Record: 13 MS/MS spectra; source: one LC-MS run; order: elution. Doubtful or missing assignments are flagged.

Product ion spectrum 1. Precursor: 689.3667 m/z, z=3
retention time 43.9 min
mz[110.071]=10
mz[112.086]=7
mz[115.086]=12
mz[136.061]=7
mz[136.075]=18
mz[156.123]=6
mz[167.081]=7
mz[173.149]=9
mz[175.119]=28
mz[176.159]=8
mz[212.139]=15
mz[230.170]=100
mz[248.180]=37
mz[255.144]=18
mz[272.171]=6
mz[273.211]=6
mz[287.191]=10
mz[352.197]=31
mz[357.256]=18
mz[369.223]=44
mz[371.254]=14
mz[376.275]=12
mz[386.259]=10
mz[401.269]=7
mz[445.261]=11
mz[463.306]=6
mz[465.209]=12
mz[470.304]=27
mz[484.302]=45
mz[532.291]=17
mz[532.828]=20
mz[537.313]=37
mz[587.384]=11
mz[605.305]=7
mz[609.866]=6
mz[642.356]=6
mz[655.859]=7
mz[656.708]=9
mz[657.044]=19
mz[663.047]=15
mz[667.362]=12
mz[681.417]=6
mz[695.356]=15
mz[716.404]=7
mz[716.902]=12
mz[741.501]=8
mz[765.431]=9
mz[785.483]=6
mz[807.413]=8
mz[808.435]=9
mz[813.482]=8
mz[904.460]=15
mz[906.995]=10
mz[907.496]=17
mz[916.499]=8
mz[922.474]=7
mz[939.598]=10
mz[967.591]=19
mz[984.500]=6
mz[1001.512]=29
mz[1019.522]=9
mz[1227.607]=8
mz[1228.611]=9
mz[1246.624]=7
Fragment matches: {"112.086": "immonium R-NH3", "175.119": "y1+", "230.170": "intact tag", "255.144": "y2-NH3+", "272.171": "y2+", "287.191": "b1+", "352.197": "y3-NH3+", "369.223": "y3+", "371.254": "b3++", "484.302": "b5++", "532.828": "b6++", "537.313": "y5+", "609.866": "b8++", "656.708": "parent-H3PO4+++", "657.044": "parent-H3PO4+++ 13C", "716.404": "b11-H3PO4++", "716.902": "b11-H3PO4++ 13C", "741.501": "b3+", "807.413": "y9-H3PO4+", "904.460": "y10-H3PO4+", "939.598": "a5+", "967.591": "b5+", "1001.512": "y11-H3PO4+", "1227.607": "y13-H3PO4+", "1228.611": "y13-H3PO4+ 13C"}
Best hit: [+229.1629]-GPK[+229.1629]PEPPGSGS[+79.9663]PAPPR - 90% or [+229.1629]-GPK[+229.1629]PEPPGS[+79.9663]GSPAPPR - 10%

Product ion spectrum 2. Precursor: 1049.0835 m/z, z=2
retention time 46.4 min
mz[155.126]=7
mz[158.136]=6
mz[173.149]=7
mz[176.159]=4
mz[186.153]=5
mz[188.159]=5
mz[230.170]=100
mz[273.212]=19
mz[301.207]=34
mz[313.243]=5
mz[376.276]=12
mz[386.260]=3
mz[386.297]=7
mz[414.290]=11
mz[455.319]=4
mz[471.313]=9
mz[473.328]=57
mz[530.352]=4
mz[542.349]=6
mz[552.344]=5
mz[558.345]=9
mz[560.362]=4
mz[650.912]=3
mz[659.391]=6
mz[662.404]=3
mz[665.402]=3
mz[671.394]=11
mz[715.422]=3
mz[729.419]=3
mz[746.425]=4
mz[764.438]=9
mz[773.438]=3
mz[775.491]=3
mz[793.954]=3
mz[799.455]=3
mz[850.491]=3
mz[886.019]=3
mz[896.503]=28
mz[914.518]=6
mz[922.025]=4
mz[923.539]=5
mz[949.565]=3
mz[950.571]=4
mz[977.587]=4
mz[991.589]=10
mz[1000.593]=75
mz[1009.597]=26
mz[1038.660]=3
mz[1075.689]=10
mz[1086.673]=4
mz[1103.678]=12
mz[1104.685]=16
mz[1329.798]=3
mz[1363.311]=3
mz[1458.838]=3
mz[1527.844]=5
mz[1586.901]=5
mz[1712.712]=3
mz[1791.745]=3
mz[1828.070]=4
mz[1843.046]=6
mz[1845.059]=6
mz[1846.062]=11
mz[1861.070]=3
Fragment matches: {"230.170": "intact tag", "273.212": "a1+", "301.207": "b1+", "376.276": "y1+", "386.297": "a2+", "414.290": "b2+", "455.319": "y2-H2O+", "471.313": "b3+", "473.328": "y2+", "530.352": "a4+", "542.349": "y3-H3PO4+", "552.344": "b7++", "558.345": "b4+", "659.391": "b5+", "671.394": "y4-H3PO4+", "729.419": "b10++", "746.425": "b6+", "799.455": "y5-H3PO4+", "896.503": "y6-H3PO4+", "1075.689": "a7+", "1103.678": "b7+", "1104.685": "b7+ 13C"}
Best hit: [+229.1629]-AIGSTSK[+229.1629]PQES[+79.9663]PK[+229.1629] - 99%

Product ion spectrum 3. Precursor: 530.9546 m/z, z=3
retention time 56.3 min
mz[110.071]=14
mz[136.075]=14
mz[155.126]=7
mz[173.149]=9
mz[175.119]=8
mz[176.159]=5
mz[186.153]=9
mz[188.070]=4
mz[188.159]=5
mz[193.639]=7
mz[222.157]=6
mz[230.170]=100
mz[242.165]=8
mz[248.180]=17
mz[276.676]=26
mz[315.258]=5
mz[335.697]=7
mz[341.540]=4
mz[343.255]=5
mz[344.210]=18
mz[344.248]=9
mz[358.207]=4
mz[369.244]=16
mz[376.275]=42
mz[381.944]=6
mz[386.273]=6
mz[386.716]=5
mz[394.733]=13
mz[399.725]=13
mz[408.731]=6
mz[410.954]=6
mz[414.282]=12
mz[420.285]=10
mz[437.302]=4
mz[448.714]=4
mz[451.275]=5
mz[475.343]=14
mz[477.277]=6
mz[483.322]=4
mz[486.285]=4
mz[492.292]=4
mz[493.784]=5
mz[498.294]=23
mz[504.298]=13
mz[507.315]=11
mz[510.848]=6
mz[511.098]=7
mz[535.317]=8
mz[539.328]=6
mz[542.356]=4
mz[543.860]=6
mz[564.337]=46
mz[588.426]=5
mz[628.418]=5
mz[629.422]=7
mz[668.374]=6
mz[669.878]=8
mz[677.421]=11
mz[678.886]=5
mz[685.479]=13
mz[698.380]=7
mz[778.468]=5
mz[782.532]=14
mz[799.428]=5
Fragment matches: {"136.075": "immonium Y", "193.639": "b1++", "230.170": "intact tag", "242.165": "b2++", "276.676": "b3-H3PO4++", "358.207": "b4-H3PO4++", "376.275": "y1+", "386.273": "b1+", "408.731": "b5-H3PO4++", "448.714": "b5-H2O++", "483.322": "b2+", "493.784": "b7-H3PO4++", "498.294": "parent-H3PO4+++", "507.315": "y2+", "564.337": "y3+", "677.421": "y4+", "778.468": "y5+"}
Best hit: [+229.1629]-RPS[+79.9663]YTLGMK[+229.1629] - 99%

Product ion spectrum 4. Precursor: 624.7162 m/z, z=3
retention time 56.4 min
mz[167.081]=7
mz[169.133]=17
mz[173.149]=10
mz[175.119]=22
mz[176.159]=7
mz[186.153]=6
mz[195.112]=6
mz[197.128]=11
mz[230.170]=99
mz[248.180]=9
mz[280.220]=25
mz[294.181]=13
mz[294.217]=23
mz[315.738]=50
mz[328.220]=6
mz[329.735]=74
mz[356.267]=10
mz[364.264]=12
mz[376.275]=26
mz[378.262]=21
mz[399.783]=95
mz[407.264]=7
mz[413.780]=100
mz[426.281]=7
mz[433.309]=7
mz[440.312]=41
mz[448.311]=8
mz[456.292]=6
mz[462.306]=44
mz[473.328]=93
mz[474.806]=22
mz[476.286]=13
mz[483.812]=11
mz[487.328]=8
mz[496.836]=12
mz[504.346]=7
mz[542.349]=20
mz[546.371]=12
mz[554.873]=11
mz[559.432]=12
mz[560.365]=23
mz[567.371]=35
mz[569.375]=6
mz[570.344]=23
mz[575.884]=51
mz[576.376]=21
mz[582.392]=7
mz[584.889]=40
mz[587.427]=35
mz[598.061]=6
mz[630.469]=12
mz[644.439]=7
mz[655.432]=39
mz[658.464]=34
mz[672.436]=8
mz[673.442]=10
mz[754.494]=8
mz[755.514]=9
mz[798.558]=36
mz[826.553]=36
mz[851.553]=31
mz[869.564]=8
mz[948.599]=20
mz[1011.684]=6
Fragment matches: {"169.133": "internal PV-CO", "195.112": "internal PP", "197.128": "internal PV", "230.170": "intact tag", "294.181": "internal PPV", "294.217": "b1++", "328.220": "y4-H3PO4++", "329.735": "b2++", "376.275": "y1+", "378.262": "b3++", "407.264": "internal PPVL", "413.780": "b4++", "426.281": "y6-H3PO4++", "462.306": "b5++", "473.328": "y2+", "474.806": "y7-H3PO4++", "542.349": "y3-H3PO4+", "559.432": "a1+", "560.365": "b7++", "587.427": "b1+", "630.469": "a2+", "655.432": "y4-H3PO4+", "658.464": "b2+", "754.494": "y5-H3PO4+", "755.514": "b3+", "798.558": "a4+", "826.553": "b4+", "851.553": "y6-H3PO4+", "948.599": "y7-H3PO4+"}
Best hit: [+229.1629]-K[+229.1629]APAPPVLS[+79.9663]PK[+229.1629] - 99%

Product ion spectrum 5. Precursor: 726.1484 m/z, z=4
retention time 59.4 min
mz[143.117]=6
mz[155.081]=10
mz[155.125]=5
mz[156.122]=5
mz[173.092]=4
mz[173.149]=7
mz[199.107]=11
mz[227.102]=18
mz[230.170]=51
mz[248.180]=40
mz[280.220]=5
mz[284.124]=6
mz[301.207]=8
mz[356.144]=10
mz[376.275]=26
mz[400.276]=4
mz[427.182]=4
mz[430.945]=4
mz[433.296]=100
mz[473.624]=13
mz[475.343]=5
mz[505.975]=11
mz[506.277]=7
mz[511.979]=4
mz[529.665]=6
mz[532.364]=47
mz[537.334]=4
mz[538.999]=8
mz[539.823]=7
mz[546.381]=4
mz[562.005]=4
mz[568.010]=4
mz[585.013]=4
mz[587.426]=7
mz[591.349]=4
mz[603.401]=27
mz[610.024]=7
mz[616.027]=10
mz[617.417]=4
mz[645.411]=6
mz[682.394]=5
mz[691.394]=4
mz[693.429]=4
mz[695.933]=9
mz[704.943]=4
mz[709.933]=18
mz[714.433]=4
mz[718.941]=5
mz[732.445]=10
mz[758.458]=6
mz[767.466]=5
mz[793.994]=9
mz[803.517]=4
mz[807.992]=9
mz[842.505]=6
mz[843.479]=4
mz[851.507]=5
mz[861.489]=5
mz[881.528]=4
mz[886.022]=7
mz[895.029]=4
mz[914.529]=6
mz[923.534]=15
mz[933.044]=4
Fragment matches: {"155.081": "internal GP", "199.107": "internal EP-CO", "227.102": "internal EP", "230.170": "intact tag", "284.124": "internal GPE", "356.144": "internal EEP", "376.275": "y1+", "427.182": "internal PEEA", "433.296": "y2+", "532.364": "y3+", "587.426": "b1+", "603.401": "y4+", "645.411": "b5-H3PO4++", "709.933": "b6-H3PO4++", "714.433": "y5-H2O+", "732.445": "y5+", "758.458": "b7-H3PO4++", "803.517": "b3-H3PO4+", "807.992": "b8-H3PO4++", "843.479": "y6-H2O+", "851.507": "b9-H3PO4++", "861.489": "y6+", "895.029": "b10-H3PO4++", "923.534": "b11-H3PO4++"}
Best hit: [+229.1629]-K[+229.1629]FS[+79.9663]K[+229.1629]EEPVSSGPEEAVGK[+229.1629] - 99%

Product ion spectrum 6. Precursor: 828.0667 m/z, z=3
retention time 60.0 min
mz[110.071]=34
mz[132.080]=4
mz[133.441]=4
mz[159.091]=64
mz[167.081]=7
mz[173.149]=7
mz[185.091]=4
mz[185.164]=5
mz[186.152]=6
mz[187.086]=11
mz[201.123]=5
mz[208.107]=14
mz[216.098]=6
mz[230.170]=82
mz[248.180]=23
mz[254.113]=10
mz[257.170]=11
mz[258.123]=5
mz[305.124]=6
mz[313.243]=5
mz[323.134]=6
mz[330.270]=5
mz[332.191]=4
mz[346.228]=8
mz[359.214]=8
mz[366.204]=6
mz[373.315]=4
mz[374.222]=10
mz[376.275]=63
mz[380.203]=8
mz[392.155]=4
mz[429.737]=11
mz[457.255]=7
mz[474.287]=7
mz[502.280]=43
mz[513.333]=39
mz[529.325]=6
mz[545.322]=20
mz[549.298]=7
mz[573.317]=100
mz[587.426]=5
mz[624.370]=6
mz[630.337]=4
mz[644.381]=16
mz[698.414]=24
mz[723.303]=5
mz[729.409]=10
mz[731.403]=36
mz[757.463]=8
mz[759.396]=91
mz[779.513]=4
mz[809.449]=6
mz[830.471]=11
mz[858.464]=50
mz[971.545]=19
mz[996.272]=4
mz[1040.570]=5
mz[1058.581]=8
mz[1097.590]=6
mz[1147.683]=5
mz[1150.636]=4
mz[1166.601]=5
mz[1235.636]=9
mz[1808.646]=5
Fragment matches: {"110.071": "immonium H", "159.091": "immonium W", "167.081": "internal PS-H2O", "185.091": "internal PS", "201.123": "internal LS", "216.098": "internal SQ", "230.170": "intact tag", "257.170": "y2++", "258.123": "internal AW", "346.228": "a2+", "374.222": "b2+", "376.275": "y1+", "457.255": "y6++", "474.287": "a3+", "502.280": "b3+", "513.333": "y2+", "545.322": "a4+", "549.298": "y8++", "573.317": "b4+", "624.370": "y3-NH3+", "698.414": "y4+", "731.403": "a5+", "759.396": "b5+", "809.449": "y5-NH3+", "830.471": "a6+", "858.464": "b6+", "971.545": "b7+", "1040.570": "b8-H2O+", "1058.581": "b8+", "1097.590": "y8+", "1166.601": "y9-H3PO4+"}
Best hit: [+229.1629]-GSQAWVLSC[+57.0215]S[+79.9663]PSSQGQHK[+229.1629] - 98%

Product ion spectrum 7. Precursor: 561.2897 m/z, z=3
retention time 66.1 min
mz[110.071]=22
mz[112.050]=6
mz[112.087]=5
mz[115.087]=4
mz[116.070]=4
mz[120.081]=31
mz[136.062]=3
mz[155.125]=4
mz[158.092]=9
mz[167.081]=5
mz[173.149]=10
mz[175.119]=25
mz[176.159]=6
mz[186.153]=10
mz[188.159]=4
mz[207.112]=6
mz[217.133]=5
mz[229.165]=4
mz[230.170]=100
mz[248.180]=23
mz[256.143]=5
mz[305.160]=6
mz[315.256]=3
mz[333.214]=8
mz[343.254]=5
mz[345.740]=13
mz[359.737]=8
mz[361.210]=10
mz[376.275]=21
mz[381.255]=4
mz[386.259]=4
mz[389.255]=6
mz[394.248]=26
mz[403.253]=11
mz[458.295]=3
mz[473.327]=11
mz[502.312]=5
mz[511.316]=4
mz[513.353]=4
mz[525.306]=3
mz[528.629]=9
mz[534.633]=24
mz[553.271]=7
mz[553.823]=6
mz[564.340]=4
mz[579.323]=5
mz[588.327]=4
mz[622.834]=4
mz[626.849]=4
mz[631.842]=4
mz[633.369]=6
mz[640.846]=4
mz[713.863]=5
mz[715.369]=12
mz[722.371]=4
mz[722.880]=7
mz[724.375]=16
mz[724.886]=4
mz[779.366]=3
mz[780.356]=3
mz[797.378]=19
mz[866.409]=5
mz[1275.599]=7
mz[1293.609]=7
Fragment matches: {"112.087": "immonium R-NH3", "120.081": "immonium F", "158.092": "y1-NH3+", "175.119": "y1+", "230.170": "intact tag", "305.160": "y2-NH3+", "333.214": "a1+", "359.737": "b2++", "361.210": "b1+", "394.248": "b3-H3PO4++", "528.629": "parent-H3PO4+++", "553.271": "y5+", "588.327": "b7-H3PO4++", "631.842": "b8-H3PO4++", "780.356": "y7-NH3+", "866.409": "y8-H3PO4+"}
Best hit: [+229.1629]-MK[+229.1629]S[+79.9663]PFGSSFR - 98%

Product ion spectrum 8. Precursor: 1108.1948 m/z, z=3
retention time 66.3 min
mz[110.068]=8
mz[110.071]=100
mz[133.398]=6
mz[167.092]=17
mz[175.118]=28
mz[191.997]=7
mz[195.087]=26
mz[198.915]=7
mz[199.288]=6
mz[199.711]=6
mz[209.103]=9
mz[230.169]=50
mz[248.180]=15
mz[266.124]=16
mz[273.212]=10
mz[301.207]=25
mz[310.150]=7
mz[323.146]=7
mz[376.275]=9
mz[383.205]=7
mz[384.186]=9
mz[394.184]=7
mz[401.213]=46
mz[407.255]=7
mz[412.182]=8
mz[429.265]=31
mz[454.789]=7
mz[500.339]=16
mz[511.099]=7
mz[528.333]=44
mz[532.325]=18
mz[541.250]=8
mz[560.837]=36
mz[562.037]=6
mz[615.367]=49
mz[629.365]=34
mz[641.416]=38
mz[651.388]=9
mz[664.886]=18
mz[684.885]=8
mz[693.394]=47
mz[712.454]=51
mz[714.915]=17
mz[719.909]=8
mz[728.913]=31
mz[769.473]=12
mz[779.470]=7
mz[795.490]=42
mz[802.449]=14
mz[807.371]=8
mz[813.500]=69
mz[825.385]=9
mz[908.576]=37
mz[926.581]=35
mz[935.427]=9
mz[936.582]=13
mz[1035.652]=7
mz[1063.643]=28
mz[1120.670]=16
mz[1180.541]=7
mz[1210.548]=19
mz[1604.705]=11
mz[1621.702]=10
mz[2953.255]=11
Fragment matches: {"110.071": "immonium H", "167.092": "internal HG-CO", "175.118": "y1+", "195.087": "internal HG", "209.103": "internal HA", "230.169": "intact tag", "266.124": "internal GHA", "273.212": "a1+", "301.207": "b1+", "323.146": "internal GHAG", "383.205": "y3-H2O+", "384.186": "y3-NH3+", "401.213": "y3+", "412.182": "internal PAAGD", "429.265": "b2+", "500.339": "a3+", "528.333": "b3+", "532.325": "b8++", "560.837": "b9++", "629.365": "b10++", "641.416": "b4+", "664.886": "b11++", "684.885": "b12-NH3++", "693.394": "b12++", "712.454": "b5+", "719.909": "b13-H2O++", "728.913": "b13++", "795.490": "b6-H2O+", "802.449": "b14++", "813.500": "b6+", "825.385": "y9-H3PO4+", "908.576": "b7-H2O+", "926.581": "b7+", "1035.652": "a8+", "1063.643": "b8+", "1120.670": "b9+", "1210.548": "y14-H3PO4+", "1621.702": "y19-H3PO4+"}
Best hit: [+229.1629]-AQVLATIHGHAGAFPAAGDAGEGAPGGGSS[+79.9663]PER - 95% or [+229.1629]-AQVLATIHGHAGAFPAAGDAGEGAPGGGS[+79.9663]SPER - 5%

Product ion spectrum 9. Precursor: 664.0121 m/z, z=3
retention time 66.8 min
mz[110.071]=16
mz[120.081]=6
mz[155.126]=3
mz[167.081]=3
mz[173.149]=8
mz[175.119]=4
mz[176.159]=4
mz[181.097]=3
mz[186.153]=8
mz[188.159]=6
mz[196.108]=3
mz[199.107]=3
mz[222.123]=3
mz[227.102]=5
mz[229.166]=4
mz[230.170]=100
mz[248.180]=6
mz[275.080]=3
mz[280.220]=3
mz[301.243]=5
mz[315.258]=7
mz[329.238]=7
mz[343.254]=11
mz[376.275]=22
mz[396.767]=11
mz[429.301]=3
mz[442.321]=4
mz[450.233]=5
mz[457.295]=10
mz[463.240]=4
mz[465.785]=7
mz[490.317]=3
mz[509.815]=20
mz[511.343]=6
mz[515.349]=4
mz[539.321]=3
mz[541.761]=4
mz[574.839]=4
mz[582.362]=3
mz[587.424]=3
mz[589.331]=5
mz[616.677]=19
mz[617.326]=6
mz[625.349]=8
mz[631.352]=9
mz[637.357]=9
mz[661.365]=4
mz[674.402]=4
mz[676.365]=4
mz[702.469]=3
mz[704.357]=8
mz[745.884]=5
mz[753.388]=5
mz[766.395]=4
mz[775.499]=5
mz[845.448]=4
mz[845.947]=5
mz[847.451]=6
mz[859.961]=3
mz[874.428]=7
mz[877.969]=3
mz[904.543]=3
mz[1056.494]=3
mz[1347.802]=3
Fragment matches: {"120.081": "immonium F", "230.170": "intact tag", "315.258": "a1+", "343.254": "b1+", "376.275": "y1+", "396.767": "y4++", "429.301": "a2+", "457.295": "b2+", "509.815": "y6++", "515.349": "y2-NH3+", "589.331": "a3+", "617.326": "b3+", "631.352": "parent-H3PO4+++", "676.365": "a4+", "704.357": "b4+", "775.499": "y4-NH3+", "874.428": "b6-H3PO4+", "904.543": "y5-NH3+"}
Best hit: [+229.1629]-LNC[+57.0215]STS[+79.9663]PEIFRK[+229.1629] - 80% or [+229.1629]-LNC[+57.0215]ST[+79.9663]SPEIFRK[+229.1629] - 15%

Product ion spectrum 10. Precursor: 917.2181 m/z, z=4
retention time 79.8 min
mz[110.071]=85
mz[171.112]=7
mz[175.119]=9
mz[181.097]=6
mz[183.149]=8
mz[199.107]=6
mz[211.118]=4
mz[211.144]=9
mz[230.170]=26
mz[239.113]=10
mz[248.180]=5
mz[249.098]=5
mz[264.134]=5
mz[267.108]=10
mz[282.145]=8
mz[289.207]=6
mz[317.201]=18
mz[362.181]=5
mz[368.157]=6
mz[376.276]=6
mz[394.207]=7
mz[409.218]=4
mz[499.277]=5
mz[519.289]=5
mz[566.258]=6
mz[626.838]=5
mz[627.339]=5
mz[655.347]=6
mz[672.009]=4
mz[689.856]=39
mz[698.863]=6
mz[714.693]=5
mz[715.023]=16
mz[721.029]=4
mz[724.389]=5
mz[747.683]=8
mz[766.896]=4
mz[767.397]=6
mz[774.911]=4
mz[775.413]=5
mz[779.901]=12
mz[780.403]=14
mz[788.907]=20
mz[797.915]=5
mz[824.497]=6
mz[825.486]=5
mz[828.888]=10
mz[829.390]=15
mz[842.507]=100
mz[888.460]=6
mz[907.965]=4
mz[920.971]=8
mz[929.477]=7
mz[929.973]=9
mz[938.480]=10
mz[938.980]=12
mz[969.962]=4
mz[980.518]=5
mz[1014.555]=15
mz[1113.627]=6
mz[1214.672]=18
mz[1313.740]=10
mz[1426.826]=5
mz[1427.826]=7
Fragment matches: {"110.071": "immonium H", "171.112": "internal GL", "175.119": "y1+", "181.097": "internal PT-H2O", "183.149": "internal PL-CO", "199.107": "internal PT", "211.118": "internal TH-CO", "211.144": "internal PL", "230.170": "intact tag", "239.113": "internal TH", "249.098": "internal HE-H2O", "267.108": "internal HE", "289.207": "a1+", "317.201": "b1+", "368.157": "internal THE", "394.207": "b5++", "499.277": "b7++", "519.289": "y5+", "566.258": "internal PTTHE", "626.838": "b10++", "627.339": "b10++ 13C", "655.347": "b11++", "689.856": "b12-H3PO4++", "788.907": "b14-H3PO4++", "824.497": "y8-H2O+", "825.486": "y8-NH3+", "828.888": "b14-H2O++", "829.390": "b14-NH3++", "842.507": "y8+", "938.480": "b17-H3PO4++", "938.980": "b17-H3PO4++ 13C", "980.518": "b7-NH3+", "1014.555": "y10+", "1113.627": "y11+", "1214.672": "y12+", "1313.740": "y13+", "1426.826": "y14+", "1427.826": "y14+ 13C"}
Best hit: [+229.1629]-SPGC[+57.0215]RPLPSAGS[+79.9663]PTPTTHEIVTVGDPLLSSGLR - 55% or [+229.1629]-SPGC[+57.0215]RPLPSAGSPT[+79.9663]PTTHEIVTVGDPLLSSGLR - 35%

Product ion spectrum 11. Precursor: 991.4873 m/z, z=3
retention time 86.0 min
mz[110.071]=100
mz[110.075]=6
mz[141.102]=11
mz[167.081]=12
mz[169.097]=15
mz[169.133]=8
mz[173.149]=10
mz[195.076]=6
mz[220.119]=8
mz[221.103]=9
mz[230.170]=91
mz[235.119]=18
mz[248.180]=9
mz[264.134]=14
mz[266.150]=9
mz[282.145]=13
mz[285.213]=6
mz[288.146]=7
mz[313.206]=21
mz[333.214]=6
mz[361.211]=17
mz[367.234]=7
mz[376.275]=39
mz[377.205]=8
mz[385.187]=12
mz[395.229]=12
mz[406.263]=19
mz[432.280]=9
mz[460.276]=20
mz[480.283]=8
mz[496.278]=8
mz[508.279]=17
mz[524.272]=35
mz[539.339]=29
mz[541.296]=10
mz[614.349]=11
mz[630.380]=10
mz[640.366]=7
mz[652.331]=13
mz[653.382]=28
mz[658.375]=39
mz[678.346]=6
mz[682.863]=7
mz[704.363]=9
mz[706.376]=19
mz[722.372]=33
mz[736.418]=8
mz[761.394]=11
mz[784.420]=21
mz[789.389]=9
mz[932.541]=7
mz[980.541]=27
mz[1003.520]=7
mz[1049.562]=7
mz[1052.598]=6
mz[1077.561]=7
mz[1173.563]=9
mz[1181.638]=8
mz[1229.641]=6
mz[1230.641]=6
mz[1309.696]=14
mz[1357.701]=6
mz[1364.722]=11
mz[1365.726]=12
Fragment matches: {"110.071": "immonium H", "230.170": "intact tag", "264.134": "internal PPS-H2O", "282.145": "internal PPS", "376.275": "y1+", "377.205": "b1+", "395.229": "internal PPSL", "460.276": "b2-CH4SO+", "496.278": "a2+", "524.272": "b2+", "539.339": "y2+", "652.331": "internal PPSLEQ", "653.382": "y3+", "658.375": "b4-CH4SO+", "682.863": "y10-H3PO4++", "704.363": "b4-H2O+", "722.372": "b4+", "784.420": "y4+", "980.541": "y6+", "1049.562": "y7-H3PO4+", "1052.598": "b8-CH4SO+", "1181.638": "b9-CH4SO+", "1309.696": "b10-CH4SO+", "1364.722": "y10-H3PO4+", "1365.726": "y10-H3PO4+ 13C"}
Best hit: [+229.1629]-M[+15.9949]FPTPPSLEQHPAFS[+79.9663]PVMNYK[+229.1629] - 99%

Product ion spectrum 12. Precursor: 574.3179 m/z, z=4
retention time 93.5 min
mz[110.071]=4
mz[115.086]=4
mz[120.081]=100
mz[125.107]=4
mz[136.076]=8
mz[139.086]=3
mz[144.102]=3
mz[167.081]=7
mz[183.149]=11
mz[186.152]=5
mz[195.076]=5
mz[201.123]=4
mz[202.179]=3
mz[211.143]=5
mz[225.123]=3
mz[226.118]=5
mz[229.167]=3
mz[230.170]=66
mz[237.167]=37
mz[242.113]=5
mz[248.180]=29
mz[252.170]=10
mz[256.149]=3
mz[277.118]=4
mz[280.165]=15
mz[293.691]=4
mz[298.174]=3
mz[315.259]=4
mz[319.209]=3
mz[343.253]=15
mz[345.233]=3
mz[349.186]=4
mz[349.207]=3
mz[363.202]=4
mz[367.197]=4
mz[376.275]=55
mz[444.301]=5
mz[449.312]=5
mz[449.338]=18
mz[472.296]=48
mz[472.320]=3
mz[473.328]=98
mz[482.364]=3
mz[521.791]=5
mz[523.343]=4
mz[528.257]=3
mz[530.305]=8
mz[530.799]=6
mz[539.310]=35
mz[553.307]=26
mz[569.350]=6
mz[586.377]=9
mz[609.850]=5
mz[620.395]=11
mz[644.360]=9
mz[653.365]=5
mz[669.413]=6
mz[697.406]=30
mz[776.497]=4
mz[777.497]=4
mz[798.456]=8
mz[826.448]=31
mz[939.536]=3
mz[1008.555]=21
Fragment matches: {"120.081": "immonium F", "183.149": "internal PL-CO", "201.123": "internal LS", "211.143": "internal PL", "226.118": "internal PQ", "230.170": "intact tag", "237.167": "y2++", "280.165": "internal PLS-H2O", "298.174": "internal PLS", "315.259": "a1+", "343.253": "b1+", "376.275": "y1+", "444.301": "a2+", "472.296": "b2+", "473.328": "y2+", "569.350": "b3+", "620.395": "y3+", "669.413": "a4+", "697.406": "b4+", "798.456": "a5+", "826.448": "b5+", "939.536": "b6+", "1008.555": "b7-H3PO4+"}
Best hit: [+229.1629]-LEPQELS[+79.9663]PLSATVFPK[+229.1629] - 99%

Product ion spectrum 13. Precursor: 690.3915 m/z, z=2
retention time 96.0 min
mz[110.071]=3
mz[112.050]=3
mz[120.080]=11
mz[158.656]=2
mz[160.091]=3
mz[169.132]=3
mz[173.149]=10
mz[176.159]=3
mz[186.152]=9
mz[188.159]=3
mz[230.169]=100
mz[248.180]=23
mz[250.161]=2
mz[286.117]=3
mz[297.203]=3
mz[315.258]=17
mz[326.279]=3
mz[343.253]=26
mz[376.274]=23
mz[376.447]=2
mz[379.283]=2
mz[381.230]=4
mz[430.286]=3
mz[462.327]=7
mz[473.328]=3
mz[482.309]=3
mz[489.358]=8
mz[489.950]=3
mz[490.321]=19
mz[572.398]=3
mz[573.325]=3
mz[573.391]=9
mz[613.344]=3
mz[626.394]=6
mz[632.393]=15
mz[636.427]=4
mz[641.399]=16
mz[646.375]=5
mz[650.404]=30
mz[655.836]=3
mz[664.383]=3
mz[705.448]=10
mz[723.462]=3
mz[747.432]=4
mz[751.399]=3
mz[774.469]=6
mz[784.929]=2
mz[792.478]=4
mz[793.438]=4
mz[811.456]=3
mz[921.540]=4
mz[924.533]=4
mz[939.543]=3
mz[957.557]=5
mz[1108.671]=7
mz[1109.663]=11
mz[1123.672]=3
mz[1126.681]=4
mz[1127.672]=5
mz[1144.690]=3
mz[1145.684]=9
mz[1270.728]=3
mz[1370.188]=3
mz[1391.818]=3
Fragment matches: {"120.080": "immonium F", "230.169": "intact tag", "315.258": "a1+", "343.253": "b1+", "376.274": "y1+", "462.327": "a2+", "489.358": "y2+", "490.321": "b2+", "636.427": "y3+", "641.399": "parent-H3PO4++", "646.375": "b4-H3PO4+", "705.448": "y4-H3PO4+", "792.478": "y5-H3PO4+", "793.438": "b5-H3PO4+", "939.543": "y6-H3PO4+"}
Best hit: [+229.1629]-LFSS[+79.9663]FLK[+229.1629] - 60% or [+229.1629]-LFS[+79.9663]SFLK[+229.1629] - 35%

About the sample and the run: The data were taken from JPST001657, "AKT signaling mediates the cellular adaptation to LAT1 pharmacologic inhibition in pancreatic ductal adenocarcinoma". The biological source of the sample is Homo sapiens. The proteins were cleaved with trypsin. Measurements were performed with Q Exactive as the instrument.